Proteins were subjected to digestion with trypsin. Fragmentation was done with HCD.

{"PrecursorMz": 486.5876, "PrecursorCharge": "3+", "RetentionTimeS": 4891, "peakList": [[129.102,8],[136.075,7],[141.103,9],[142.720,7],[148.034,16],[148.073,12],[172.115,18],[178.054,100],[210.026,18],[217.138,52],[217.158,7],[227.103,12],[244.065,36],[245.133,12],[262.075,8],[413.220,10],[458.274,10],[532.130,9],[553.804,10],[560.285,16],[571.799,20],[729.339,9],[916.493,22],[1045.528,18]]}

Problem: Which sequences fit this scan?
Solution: MIAPEGSLVFHEK
Estimated probability: 99%

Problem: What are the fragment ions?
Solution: 560.285 [y(4)]; 916.493 [y(8)]; 571.799 [y(10)^2]; 245.133 [b(2)]; 413.220 [b(4)]; 129.102 [y(1)-H2O]; 217.138 [a(2)]

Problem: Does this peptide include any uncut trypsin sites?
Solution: The peptide contains none.

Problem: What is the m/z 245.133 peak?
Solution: You are looking at b(2) at m/z 245.133, which corresponds to the first 2 residues (MI), charge 1+.